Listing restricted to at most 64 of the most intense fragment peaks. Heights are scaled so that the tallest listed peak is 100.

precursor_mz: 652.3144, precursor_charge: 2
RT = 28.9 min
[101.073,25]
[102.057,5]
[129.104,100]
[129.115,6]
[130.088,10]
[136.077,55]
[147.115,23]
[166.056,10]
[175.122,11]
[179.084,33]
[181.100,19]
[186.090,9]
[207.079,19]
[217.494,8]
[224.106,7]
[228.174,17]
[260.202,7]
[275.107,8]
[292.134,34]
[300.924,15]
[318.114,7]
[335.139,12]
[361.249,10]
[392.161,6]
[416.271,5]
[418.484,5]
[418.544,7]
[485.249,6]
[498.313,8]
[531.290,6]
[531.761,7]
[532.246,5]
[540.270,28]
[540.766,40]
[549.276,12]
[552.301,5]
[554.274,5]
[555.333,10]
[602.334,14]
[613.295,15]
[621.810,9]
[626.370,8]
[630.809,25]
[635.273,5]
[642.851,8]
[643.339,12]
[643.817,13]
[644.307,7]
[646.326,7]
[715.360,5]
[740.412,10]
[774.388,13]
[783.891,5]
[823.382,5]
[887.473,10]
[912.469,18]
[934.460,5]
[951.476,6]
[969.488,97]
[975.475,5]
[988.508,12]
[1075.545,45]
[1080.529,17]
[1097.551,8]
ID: [Carbamyl]-YQGGDNAGHTIK
Match confidence: 0.85
Other contenders: something else, probability 0.15
Monoisotopic mass: 1302.5953 Da
Error: +14.5 ppm
Share of listed intensity explained: 59%
Neutral mass: 1302.614 Da
Residues whose order the peaks leave open: G4-D5
Labelled peaks: {"101.073": "imm. Q", "129.104": "y1-H2O+", "130.088": "y1-NH3+", "136.077": "imm. Y", "147.115": "y1+", "179.084": "a1+", "186.090": "internal QG", "207.079": "b1+", "260.202": "y2+", "318.114": "b2-NH3+", "335.139": "b2+", "361.249": "y3+", "392.161": "b3+", "485.249": "y10++", "498.313": "y4+", "540.270": "y11-H2O++", "540.766": "y11-NH3++", "549.276": "y11++", "555.333": "y5+", "626.370": "y6+", "740.412": "y7+", "912.469": "y9+", "951.476": "y10-H2O+", "969.488": "y10+", "1080.529": "y11-NH3+", "1097.551": "y11+"}

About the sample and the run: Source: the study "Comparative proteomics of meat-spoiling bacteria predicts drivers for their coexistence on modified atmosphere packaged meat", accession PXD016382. The sample: material: bacterial cells; medium: meat simulation medium; time: exponential growth phase. Peptides were produced with trypsin as the protease. Spectra were acquired by HCD fragmentation; the instrument was Q Exactive HF-X.